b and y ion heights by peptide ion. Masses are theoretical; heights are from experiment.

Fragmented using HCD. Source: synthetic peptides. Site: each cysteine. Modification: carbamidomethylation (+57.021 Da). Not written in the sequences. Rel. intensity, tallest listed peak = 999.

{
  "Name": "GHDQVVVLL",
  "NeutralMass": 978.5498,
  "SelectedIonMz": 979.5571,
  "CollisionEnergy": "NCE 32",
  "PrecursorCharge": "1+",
  "mz_values": [195.088, 310.115, 438.173, 443.323, 537.242, 636.310, 735.378, 848.462],
  "intensity_values": [260, 300, 629, 50, 999, 909, 529, 220],
  "label": ["b2", "b3", "b4", "y4", "b5", "b6", "b7", "b8"]
}

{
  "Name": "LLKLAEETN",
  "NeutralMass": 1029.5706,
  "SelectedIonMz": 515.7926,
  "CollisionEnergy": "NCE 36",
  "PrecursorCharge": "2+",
  "mz_values": [133.061, 227.175, 234.108, 355.270, 363.151, 399.242, 468.354, 539.392, 563.231, 668.434, 797.477, 804.410, 898.524, 917.494],
  "intensity_values": [999, 140, 320, 80, 20, 10, 170, 130, 20, 130, 120, 190, 20, 40],
  "label": ["y1", "b2", "y2", "b3", "y3", "b7++", "b4", "b5", "y5", "b6", "b7", "y7", "b8", "y8"]
}

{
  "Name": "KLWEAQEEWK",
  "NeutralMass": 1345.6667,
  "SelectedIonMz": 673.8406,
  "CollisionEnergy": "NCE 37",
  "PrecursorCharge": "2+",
  "mz_values": [147.113, 242.186, 333.192, 428.266, 462.235, 557.308, 591.277, 628.345, 719.336, 790.373, 885.446, 919.416, 1014.489, 1105.495, 1218.579],
  "intensity_values": [468, 312, 999, 156, 219, 94, 375, 94, 187, 624, 125, 468, 187, 687, 250],
  "label": ["y1", "b2", "y2", "b3", "y3", "b4", "y4", "b5", "y5", "y6", "b7", "y7", "b8", "y8", "y9"]
}

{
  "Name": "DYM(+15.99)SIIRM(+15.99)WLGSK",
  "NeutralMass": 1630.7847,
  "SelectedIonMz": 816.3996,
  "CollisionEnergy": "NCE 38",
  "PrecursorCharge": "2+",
  "mz_values": [147.113, 234.145, 279.098, 291.166, 404.250, 426.133, 448.221, 513.165, 560.321, 590.330, 603.837, 677.354, 737.365, 893.466, 895.434, 1006.550, 1042.470, 1206.666, 1228.549],
  "intensity_values": [559, 539, 579, 999, 370, 280, 20, 90, 60, 100, 20, 20, 20, 110, 80, 110, 70, 90, 50],
  "label": ["y1", "y2", "b2", "y3", "y4", "b3", "b7++", "b4", "y9++", "y5", "y10++", "y11++", "y6", "y7", "b7", "y8", "b8", "y10", "b9"]
}

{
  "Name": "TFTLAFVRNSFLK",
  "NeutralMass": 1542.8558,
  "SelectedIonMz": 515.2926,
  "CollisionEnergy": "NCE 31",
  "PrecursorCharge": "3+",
  "mz_values": [147.113, 249.123, 260.197, 505.793, 541.311, 597.853, 648.377, 699.382, 721.911, 764.441, 863.510, 936.530, 1010.578, 1081.615],
  "intensity_values": [160, 170, 70, 50, 210, 230, 999, 10, 110, 30, 30, 20, 40, 80],
  "label": ["y1", "b2", "y2", "y8++", "y9++", "y10++", "y11++", "b12++", "y12++", "y6", "y7", "b8", "y8", "y9"]
}

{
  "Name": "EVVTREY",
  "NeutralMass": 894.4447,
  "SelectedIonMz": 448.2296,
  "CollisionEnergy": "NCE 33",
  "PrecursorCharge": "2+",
  "mz_values": [182.081, 229.118, 334.174, 467.225, 568.273, 667.341, 766.409],
  "intensity_values": [100, 80, 30, 190, 999, 869, 30],
  "label": ["y1", "b2", "y5++", "y3", "y4", "y5", "y6"]
}

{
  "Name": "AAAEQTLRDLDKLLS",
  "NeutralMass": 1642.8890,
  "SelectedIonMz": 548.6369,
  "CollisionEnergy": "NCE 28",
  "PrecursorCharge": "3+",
  "mz_values": [106.050, 143.081, 214.119, 219.134, 343.161, 460.313, 480.280, 536.822, 575.340, 587.346, 651.375, 713.388, 715.896, 751.415, 769.930, 786.933],
  "intensity_values": [30, 390, 80, 30, 30, 20, 30, 40, 20, 90, 240, 30, 330, 999, 20, 180],
  "label": ["y1", "b2", "b3", "y2", "b4", "y4", "y8++", "y9++", "y5", "y10++", "y11++", "b13++", "y12++", "y13++", "b14++", "y14++"]
}

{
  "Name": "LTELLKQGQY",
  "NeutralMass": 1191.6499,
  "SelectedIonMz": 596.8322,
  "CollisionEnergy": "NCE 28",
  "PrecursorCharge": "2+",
  "mz_values": [182.081, 215.139, 310.140, 344.182, 367.161, 368.703, 457.266, 489.766, 495.220, 506.295, 540.290, 570.350, 623.315, 698.445, 736.399, 826.503, 849.483, 883.525, 978.525, 1011.583, 1079.573],
  "intensity_values": [400, 809, 60, 669, 40, 20, 500, 50, 180, 70, 80, 150, 999, 20, 909, 90, 569, 90, 749, 150, 200],
  "label": ["y1", "b2", "y2", "b3", "y3", "y6++", "b4", "y8++", "y4", "b9++", "y9++", "b5", "y5", "b6", "y6", "b7", "y7", "b8", "y8", "b9", "y9"]
}

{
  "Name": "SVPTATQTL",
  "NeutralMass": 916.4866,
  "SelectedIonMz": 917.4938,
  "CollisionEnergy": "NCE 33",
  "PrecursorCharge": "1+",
  "mz_values": [132.102, 187.108, 233.150, 361.208, 456.245, 462.256, 634.341, 731.393],
  "intensity_values": [120, 60, 110, 120, 70, 100, 40, 999],
  "label": ["y1", "b2", "y2", "y3", "b5", "y4", "y6", "y7"]
}